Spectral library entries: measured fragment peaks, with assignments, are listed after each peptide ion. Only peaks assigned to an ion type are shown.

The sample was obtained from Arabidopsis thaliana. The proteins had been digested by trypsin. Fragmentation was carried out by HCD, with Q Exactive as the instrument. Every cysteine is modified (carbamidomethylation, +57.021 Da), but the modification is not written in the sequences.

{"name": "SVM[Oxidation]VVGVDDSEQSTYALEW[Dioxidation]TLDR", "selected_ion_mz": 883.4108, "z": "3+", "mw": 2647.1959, "Mz": [290.1466,334.1429,433.2113,504.2825,532.2810,688.3704,722.3490,851.3869,964.4736,1035.5114,1198.5724,1299.6206,1300.6340,1386.6527], "I": [43,73,72,31,41,26,49,86,89,100,58,18,19,32], "ion": ["y_2","b_3","b_4","y_4","b_5","b_7","y_5","y_6","y_7","y_8","y_9","y_10","y_10+i","y_11"]}
Conf.: 0.90

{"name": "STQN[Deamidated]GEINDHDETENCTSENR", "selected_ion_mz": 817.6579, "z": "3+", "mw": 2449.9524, "Mz": [171.0763,175.1193,189.0869,230.1137,289.1617,299.1349,505.2369,606.2838,746.2905,754.9645,766.3143,777.3064,788.6451,811.6546,860.8250,880.3557,917.3679,981.8887,1009.3955,1010.3991,1058.9155,1059.4052,1067.9144,1110.4463,1122.9340,1123.4312,1131.9420,1239.4818,1354.5210], "I": [21,5,22,5,9,14,12,18,8,32,11,5,8,26,18,21,15,10,9,24,9,23,100,11,8,37,19,7,8], "ion": ["b_2-H2O","y_1","b_2","int(TQ)","y_2","b_3-H2O","y_4","y_5","y_12(2+)","y_19(3+)","y_6","b_14-H2O(2+)","y_20(3+)","precursor-H2O(3+)","y_14(2+)","y_7","y_15(2+)","y_16(2+)","y_8","y_17(2+)","y_18-H2O(2+)","y_18-NH3(2+)","y_18(2+)","y_9","y_19-H2O(2+)","y_19-NH3(2+)","y_19(2+)","y_10","y_11"]}
Conf.: 0.99

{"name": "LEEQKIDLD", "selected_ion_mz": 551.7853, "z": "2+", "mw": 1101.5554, "Mz": [134.0448,215.1390,229.1183,243.1339,247.1291,258.1089,259.0926,372.1765,428.7244,485.2678,499.2874,542.7809,603.3325,628.3306,714.3710,731.3914,838.4318,842.4213,856.4421,860.4355,971.4695,989.4741], "I": [27,100,8,78,20,7,9,9,12,10,11,9,20,9,7,16,8,16,44,79,8,28], "ion": ["y_1","a_2","y_2-H2O","b_2","y_2","int(EQ)","int(EE)","b_3","b_7(2+)","b_8(2+)","int(EQKI)","precursor-H2O(2+)","y_5","b_5","y_6-NH3","y_6","b_7-H2O","y_7-H2O","b_7","y_7","y_8-H2O","y_8"]}
Conf.: 0.99